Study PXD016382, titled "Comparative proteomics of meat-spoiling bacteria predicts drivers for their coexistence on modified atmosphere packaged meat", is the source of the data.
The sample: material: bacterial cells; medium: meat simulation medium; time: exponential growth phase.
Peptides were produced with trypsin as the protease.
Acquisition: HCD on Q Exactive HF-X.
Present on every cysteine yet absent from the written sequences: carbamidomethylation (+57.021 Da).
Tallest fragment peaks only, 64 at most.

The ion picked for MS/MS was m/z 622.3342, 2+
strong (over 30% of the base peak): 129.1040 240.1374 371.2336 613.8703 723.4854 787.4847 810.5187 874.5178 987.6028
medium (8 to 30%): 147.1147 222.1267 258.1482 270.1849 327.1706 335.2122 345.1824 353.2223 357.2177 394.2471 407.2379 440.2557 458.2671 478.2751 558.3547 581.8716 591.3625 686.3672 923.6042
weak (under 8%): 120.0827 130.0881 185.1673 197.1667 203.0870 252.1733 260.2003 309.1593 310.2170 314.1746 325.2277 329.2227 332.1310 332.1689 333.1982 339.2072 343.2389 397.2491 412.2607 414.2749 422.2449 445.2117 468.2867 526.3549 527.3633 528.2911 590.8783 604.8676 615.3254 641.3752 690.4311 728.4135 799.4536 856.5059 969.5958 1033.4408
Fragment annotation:
* 203.0870 = b2
* 332.1310 = b3
* 445.2117 = b4
* 686.3672 = y6
* 799.4536 = y7
Top candidate: MAELLPTQANR
Conf.: probable
Modified residues: none
Monoisotopic mass: 1242.6391 Da
Share of listed intensity explained: 4%
Backbone bonds with an ion: 4 of 10
Source protein: P-type Cu(+) transporter (RAK27_17005, A0AAW9JU17)
Residues: 168-178
Organism: Carnobacterium maltaromaticum
Stretches of unproven order: M1-A2, P6-R11
Looks chimeric with: EKLSPVLAM(+15.99)IK/2 at m/z 622.88, with y1 147.1147, b2 258.1482, y2 260.2003, b3 371.2336, y3 407.2379, b4 458.2671, y4 478.2751, y5 591.3625, y6 690.4311, y7 787.4847, y8 874.5178, y9 987.6028